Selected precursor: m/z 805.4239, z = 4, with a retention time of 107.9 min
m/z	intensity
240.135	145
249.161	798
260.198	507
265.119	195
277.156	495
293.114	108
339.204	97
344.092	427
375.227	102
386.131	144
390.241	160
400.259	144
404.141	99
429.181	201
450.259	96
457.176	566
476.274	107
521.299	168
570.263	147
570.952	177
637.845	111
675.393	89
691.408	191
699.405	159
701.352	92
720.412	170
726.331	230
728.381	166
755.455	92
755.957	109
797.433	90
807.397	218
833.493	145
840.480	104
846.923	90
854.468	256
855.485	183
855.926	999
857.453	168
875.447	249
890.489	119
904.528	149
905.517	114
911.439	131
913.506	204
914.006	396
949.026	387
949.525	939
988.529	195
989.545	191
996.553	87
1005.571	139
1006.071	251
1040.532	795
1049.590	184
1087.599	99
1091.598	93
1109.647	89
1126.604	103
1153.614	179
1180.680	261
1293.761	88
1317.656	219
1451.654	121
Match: YLLAPTHLSLALSQPPDSGMHVDLSVTDIK 99%
Modified residues: none
Calculated mass: 3217.6693 Da
Share of listed intensity explained: 34%
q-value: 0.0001
Fragment matches: {"260.198": "y2", "375.227": "y3", "476.274": "y4", "890.489": "y8", "989.545": "y9", "1126.604": "y10", "701.352": "y13++", "807.397": "y15++", "855.926": "y16++", "570.952": "y16+++", "277.156": "b2", "390.241": "b3", "996.553": "b9", "1109.647": "b10", "1180.680": "b11", "1293.761": "b12", "846.923": "y16-H2O++", "911.439": "y17-NH3++", "249.161": "a2"}

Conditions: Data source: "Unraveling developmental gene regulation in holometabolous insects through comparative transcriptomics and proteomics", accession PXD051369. The sample analysed here came from Bombyx mori. The sample: material: whole animal; time: pupa, day 3 post-pupation; stage: pupa. Protease: trypsin. These are HCD spectra acquired on Orbitrap Exploris 480.